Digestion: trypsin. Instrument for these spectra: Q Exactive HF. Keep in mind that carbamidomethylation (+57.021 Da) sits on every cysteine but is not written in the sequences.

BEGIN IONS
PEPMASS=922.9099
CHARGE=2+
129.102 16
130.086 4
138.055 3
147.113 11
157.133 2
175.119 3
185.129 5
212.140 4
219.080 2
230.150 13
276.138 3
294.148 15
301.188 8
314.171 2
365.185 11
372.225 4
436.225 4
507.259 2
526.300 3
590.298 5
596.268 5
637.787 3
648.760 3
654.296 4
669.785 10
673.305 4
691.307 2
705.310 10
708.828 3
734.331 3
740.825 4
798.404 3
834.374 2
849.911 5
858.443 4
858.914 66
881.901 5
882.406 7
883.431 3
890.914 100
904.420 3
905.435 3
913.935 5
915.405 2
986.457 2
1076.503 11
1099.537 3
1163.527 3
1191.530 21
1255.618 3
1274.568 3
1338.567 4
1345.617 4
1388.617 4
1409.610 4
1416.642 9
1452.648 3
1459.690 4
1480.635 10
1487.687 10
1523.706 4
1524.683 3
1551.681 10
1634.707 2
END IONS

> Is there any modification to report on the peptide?
Yes. What should be reported: oxidation on M11 and oxidation on M15.

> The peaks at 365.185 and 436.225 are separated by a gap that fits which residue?
Difference 71.040, in line with alanine (A) (residue mass 71.037).

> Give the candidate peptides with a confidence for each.
LAEQAERYDDM(ox)AAAM(ox)K
Match confidence: 99%
Other contenders: none found

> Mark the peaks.
890.914: precursor-CH4SO 2+
1191.530: b10
129.102: y1-H2O
294.148: y2
230.150: y2-CH4SO
1076.503: b9
365.185: y3
147.113: y1
1487.687: b14-CH4SO
1551.681: b14
705.310: b12 2+
669.785: b11 2+
1480.635: b13
1416.642: b13-CH4SO
301.188: y3-CH4SO
590.298: y6-CH4SO
596.268: b10 2+
185.129: b2
130.086: y1-NH3
436.225: y4
372.225: y4-CH4SO
740.825: b13 2+
1409.610: b12
654.296: y6
1338.567: b11
1452.648: a13
1163.527: a10
798.404: b7
276.138: y2-H2O
1274.568: b11-CH4SO
507.259: y5
1634.707: b15-CH4SO
157.133: a2
314.171: b3

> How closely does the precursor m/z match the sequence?
The error is -1.5 ppm, given a calculated m/z of 922.9113.

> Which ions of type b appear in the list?
b2, b3, b7, b9, b10, b11, b12, b13 and b14.

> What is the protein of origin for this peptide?
14-3-3 protein gamma (YWHAG, P61981), residues 13 to 28 (not unique: other genes encoding it, 1).